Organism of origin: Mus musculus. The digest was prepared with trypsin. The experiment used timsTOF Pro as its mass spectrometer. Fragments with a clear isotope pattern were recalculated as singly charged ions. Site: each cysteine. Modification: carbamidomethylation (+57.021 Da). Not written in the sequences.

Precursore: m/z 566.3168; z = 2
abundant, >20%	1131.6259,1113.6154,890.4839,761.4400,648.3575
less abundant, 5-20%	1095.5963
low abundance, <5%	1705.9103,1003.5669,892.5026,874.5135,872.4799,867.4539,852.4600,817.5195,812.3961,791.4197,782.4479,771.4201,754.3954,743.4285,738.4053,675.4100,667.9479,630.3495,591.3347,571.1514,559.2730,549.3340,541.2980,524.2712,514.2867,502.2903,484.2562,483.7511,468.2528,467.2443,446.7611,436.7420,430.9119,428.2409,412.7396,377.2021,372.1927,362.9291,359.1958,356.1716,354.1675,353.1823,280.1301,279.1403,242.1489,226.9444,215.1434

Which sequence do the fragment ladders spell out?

With a charge of 2+, the precursor at m/z 566.3168 amounts to 1130.619 Da as a neutral molecule.

Stepping through the y ions from the C-terminus, beginning from water plus a proton (19.018):
y 377.2021: +358.1843 = a stretch that the mass alone does not identify
y 591.3347: +214.1326 = a gap that may be L/I + T (this step gives no order)
y 648.3575: +57.0228 = G
y 761.4400: +113.0825 = L/I
y 890.4839: +129.0439 = E
y 1003.5669: +113.0830 = L/I
Delta mass, final y ion to intact peptide (MH+): 128.06 = Q

b series (read from the N-terminus; start 1.007, a proton):
b2 242.1489: +241.1416 = a gap that may be L/I + Q (this step gives no order)
b 541.2980: +299.1491 = a gap that may be L/I + W (this step gives no order)

From these steps alone: QLELG[gap 214.1326][gap 358.1843]. Each L may be isoleucine.

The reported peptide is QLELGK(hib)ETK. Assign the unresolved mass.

K(hib) weighs 214.132, for the gap of 214.1326.
ETK weighs 358.185, for the gap of 358.1843.
Its calculated mass is 1130.618 Da, and the precursor gives 1130.619.

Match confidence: 90%
Peak identities: {"242.1489": "b2", "353.1823": "b3-H2O", "354.1675": "b3-NH3", "359.1958": "y3-H2O", "377.2021": "y3", "436.7420": "y7-H2O++", "484.2562": "b8-H2O++", "502.2903": "y8++", "514.2867": "int(ELGK(hib))", "524.2712": "b5-NH3", "541.2980": "b5", "591.3347": "y4", "630.3495": "y5-H2O", "648.3575": "y5", "738.4053": "b6-NH3", "743.4285": "y6-H2O", "761.4400": "y6", "867.4539": "b7-NH3", "872.4799": "y7-H2O", "890.4839": "y7", "1003.5669": "y8", "1131.6259": "prec"}